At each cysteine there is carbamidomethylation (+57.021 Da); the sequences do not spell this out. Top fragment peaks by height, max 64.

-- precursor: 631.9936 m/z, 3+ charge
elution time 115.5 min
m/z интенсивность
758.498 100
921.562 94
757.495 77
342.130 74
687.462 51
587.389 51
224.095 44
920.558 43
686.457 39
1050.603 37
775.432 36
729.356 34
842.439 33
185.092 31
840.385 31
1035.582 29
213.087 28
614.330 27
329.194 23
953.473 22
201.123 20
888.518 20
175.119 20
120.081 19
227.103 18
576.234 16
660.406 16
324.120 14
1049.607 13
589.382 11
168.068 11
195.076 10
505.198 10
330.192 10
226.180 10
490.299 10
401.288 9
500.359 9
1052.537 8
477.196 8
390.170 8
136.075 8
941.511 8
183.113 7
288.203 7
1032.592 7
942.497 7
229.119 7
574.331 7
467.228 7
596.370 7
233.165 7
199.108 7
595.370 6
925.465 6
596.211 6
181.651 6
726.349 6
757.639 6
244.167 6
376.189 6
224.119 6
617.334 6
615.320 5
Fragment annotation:
y1	175.119
y3	329.194
y6	614.330
y7	729.356
y8	842.439
y9	941.511
b2	201.123
b4	467.228
b7	726.349
b9	840.385
b10	953.473
b11	1052.537
b2-H2O	183.113
Peptide candidates:
* TVHETSAGGLVIDGIDGPR, probability 0.99
Explained intensity: 19%
Cleavages seen: 10 of 18
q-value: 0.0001
Protein: Putative mutator protein MutT4 (mutT4, P9WIX7)
Residues whose order the peaks leave open: T1-V2, H3-E4, T5-A7, G14-D16, G17-P18

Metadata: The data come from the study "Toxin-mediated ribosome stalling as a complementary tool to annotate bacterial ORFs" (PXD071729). The sample was taken from Mycobacterium tuberculosis H37Rv. Digestion was done with trypsin. Acquisition was done on Orbitrap Eclipse.